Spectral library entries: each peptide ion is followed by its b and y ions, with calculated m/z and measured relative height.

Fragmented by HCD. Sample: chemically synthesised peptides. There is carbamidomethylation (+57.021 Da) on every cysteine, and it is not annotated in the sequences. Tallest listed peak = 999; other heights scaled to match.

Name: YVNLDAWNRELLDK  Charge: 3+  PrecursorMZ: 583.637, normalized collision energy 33
147.113 | 290 "y1"; 262.140 | 430 "y2"; 263.139 | 340 "b2"; 375.224 | 140 "y3"; 377.182 | 110 "b3"; 444.251 | 20 "y7²⁺"; 488.308 | 50 "y4"; 490.266 | 90 "b4";
537.291 | 50 "y8²⁺"; 572.809 | 290 "y9²⁺"; 617.350 | 20 "y5"; 630.323 | 240 "y10²⁺"; 686.865 | 210 "y11²⁺"; 743.886 | 999 "y12²⁺"; 744.386 | 669 "b12²⁺"; 773.452 | 20 "y6";
793.420 | 230 "y13²⁺"; 887.495 | 60 "y7"; 1073.574 | 60 "y8"; 1144.611 | 60 "y9"; 1259.638 | 100 "y10"

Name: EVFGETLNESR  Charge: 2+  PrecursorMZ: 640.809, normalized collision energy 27
175.119 | 80 "y1"; 229.118 | 989 "b2"; 262.151 | 340 "y2"; 360.188 | 30 "y6²⁺"; 376.187 | 90 "b3"; 391.194 | 180 "y3"; 424.709 | 30 "y7²⁺"; 433.208 | 50 "b4";
453.220 | 30 "y8²⁺"; 505.237 | 619 "y4"; 526.754 | 719 "y9²⁺"; 562.251 | 40 "b5"; 576.288 | 20 "y10²⁺"; 618.321 | 490 "y5"; 663.298 | 20 "b6"; 719.368 | 939 "y6";
848.411 | 290 "y7"; 905.432 | 999 "y8"; 1052.501 | 939 "y9"

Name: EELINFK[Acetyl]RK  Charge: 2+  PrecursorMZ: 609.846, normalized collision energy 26
147.113 | 70 "y1"; 259.092 | 579 "b2"; 303.214 | 100 "y2"; 367.719 | 110 "y5²⁺"; 372.177 | 549 "b3"; 424.261 | 270 "y6²⁺"; 473.319 | 130 "y3"; 480.803 | 929 "y7²⁺";
485.261 | 70 "b4"; 536.793 | 30 "b8²⁺"; 545.324 | 310 "y8²⁺"; 599.304 | 30 "b5"; 620.388 | 280 "y4"; 734.431 | 999 "y5"; 746.372 | 10 "b6"; 847.515 | 420 "y6";
960.599 | 200 "y7"; 1072.579 | 60 "b8"; 1089.641 | 10 "y8"

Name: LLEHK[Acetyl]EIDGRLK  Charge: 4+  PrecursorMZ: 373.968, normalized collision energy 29
147.113 | 140 "y1"; 227.175 | 30 "b2"; 237.163 | 709 "y4²⁺"; 260.197 | 60 "y2"; 294.677 | 90 "y5²⁺"; 351.219 | 80 "y6²⁺"; 379.884 | 220 "y9³⁺"; 396.716 | 20 "b6²⁺";
422.898 | 30 "y10³⁺"; 460.593 | 250 "y11³⁺"; 473.319 | 519 "y4"; 500.793 | 230 "y8²⁺"; 569.322 | 480 "y9²⁺"; 588.346 | 999 "y5"; 633.844 | 160 "y10²⁺"; 701.430 | 210 "y6";
792.425 | 30 "b6"; 830.473 | 170 "y7"; 1000.579 | 130 "y8"

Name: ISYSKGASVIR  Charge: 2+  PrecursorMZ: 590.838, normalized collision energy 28
175.119 | 120 "y1"; 201.123 | 150 "b2"; 288.203 | 30 "y2"; 364.187 | 40 "b3"; 365.732 | 110 "y7²⁺"; 387.271 | 20 "y3"; 409.248 | 180 "y8²⁺"; 451.219 | 100 "b4";
474.303 | 70 "y4"; 490.780 | 729 "y9²⁺"; 534.296 | 999 "y10²⁺"; 545.341 | 90 "y5"; 579.314 | 60 "b5"; 602.362 | 889 "y6"; 636.335 | 20 "b6"; 707.372 | 20 "b7";
730.457 | 200 "y7"; 817.489 | 300 "y8"; 893.473 | 20 "b9"; 980.552 | 140 "y9"; 1006.557 | 20 "b10"; 1067.584 | 60 "y10"

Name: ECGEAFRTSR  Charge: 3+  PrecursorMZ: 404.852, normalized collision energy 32
175.119 | 180 "y1"; 260.154 | 20 "y4²⁺"; 262.151 | 30 "y2"; 333.688 | 70 "y5²⁺"; 347.102 | 10 "b3"; 363.199 | 60 "y3"; 369.206 | 340 "y6²⁺"; 433.728 | 110 "y7²⁺";
462.238 | 999 "y8²⁺"; 542.254 | 140 "y9²⁺"

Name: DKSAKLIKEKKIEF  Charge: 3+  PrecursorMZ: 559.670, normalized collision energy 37
166.086 | 987 "y1"; 244.129 | 634 "b2"; 295.129 | 146 "y2"; 322.192 | 110 "b6²⁺"; 331.161 | 244 "b3"; 378.734 | 85 "b7²⁺"; 402.198 | 158 "b4"; 408.213 | 61 "y3";
461.274 | 231 "y7²⁺"; 507.303 | 37 "b9²⁺"; 517.816 | 61 "y8²⁺"; 530.293 | 195 "b5"; 536.308 | 317 "y4"; 571.351 | 73 "b10²⁺"; 574.358 | 85 "y9²⁺"; 635.398 | 463 "b11²⁺";
638.405 | 183 "y10²⁺"; 643.377 | 292 "b6"; 664.403 | 329 "y5"; 673.924 | 244 "y11²⁺"; 691.940 | 97 "b12²⁺"; 717.440 | 999 "y12²⁺"; 756.461 | 487 "b7"; 793.445 | 268 "y6";
884.556 | 37 "b8"; 921.540 | 439 "y7"; 1034.625 | 158 "y8"; 1147.708 | 110 "y9"

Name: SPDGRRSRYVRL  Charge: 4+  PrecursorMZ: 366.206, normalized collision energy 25
132.102 | 50 "y1"; 185.092 | 83 "b2"; 300.119 | 233 "b3"; 304.830 | 50 "b8³⁺"; 387.271 | 17 "y3"; 388.235 | 999 "y9³⁺"; 392.207 | 17 "b10³⁺"; 397.238 | 50 "y6²⁺";
426.578 | 500 "y10³⁺"; 444.241 | 100 "b11³⁺"; 458.929 | 566 "y11³⁺"; 550.335 | 83 "y4"

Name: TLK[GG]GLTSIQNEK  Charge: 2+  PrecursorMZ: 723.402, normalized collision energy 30
147.113 | 80 "y1"; 215.139 | 80 "b2"; 276.155 | 40 "y2"; 390.198 | 160 "y3"; 457.277 | 569 "b3"; 514.298 | 100 "b4"; 518.257 | 140 "y4"; 616.336 | 859 "y10²⁺";
627.382 | 100 "b5"; 631.341 | 80 "y5"; 672.878 | 70 "y11²⁺"; 718.373 | 200 "y6"; 728.430 | 40 "b6"; 819.421 | 390 "y7"; 932.505 | 170 "y8"; 989.526 | 999 "y9";
1231.664 | 190 "y10"

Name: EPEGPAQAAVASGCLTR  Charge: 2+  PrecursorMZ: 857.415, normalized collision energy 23
175.119 | 70 "y1"; 276.167 | 90 "y2"; 356.145 | 30 "b3"; 389.251 | 60 "y3"; 413.167 | 30 "b4"; 549.281 | 60 "y4"; 581.257 | 40 "b6"; 606.303 | 260 "y5";
651.335 | 230 "y13²⁺"; 679.846 | 290 "y14²⁺"; 693.335 | 500 "y6"; 709.315 | 70 "b7"; 744.367 | 170 "y15²⁺"; 764.372 | 999 "y7"; 780.352 | 70 "b8"; 792.894 | 90 "y16²⁺";
851.389 | 50 "b9"; 863.440 | 480 "y8"; 934.477 | 559 "y9"; 950.458 | 90 "b10"; 1005.515 | 709 "y10"; 1021.495 | 40 "b11"; 1108.527 | 10 "b12"; 1133.573 | 360 "y11";
1204.610 | 30 "y12"; 1301.663 | 70 "y13"; 1358.685 | 60 "y14"; 1487.727 | 10 "y15"

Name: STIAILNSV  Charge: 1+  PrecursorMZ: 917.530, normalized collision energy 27
205.118 | 20 "y2"; 302.171 | 130 "b3"; 319.161 | 70 "y3"; 373.208 | 999 "b4"; 432.245 | 110 "y4"; 486.292 | 869 "b5"; 545.329 | 110 "y5"; 599.376 | 280 "b6";
616.366 | 60 "y6"; 713.419 | 80 "b7"; 729.451 | 20 "y7"; 800.451 | 170 "b8"

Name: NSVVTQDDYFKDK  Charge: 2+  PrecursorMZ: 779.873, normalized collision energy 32
147.113 | 60 "y1"; 202.082 | 549 "b2"; 262.140 | 170 "y2"; 301.151 | 999 "b3"; 390.235 | 210 "y3"; 400.219 | 110 "b4"; 501.267 | 30 "b5"; 529.743 | 10 "y8²⁺";
537.303 | 200 "y4"; 580.267 | 130 "y9²⁺"; 629.801 | 90 "y10²⁺"; 679.335 | 60 "y11²⁺"; 700.366 | 210 "y5"; 722.851 | 40 "y12²⁺"; 815.393 | 160 "y6"; 930.420 | 210 "y7";
1058.479 | 170 "y8"; 1159.527 | 769 "y9"; 1258.595 | 579 "y10"; 1357.663 | 100 "y11"; 1412.633 | 20 "b12"

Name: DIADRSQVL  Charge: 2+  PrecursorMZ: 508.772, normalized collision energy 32
132.102 | 131 "y1"; 229.118 | 178 "b2"; 231.170 | 83 "y2"; 300.155 | 12 "b3"; 571.283 | 24 "b5"; 602.362 | 48 "y5"; 658.315 | 24 "b6"; 717.389 | 131 "y6";
786.374 | 452 "b7"; 788.426 | 999 "y7"; 885.442 | 155 "b8"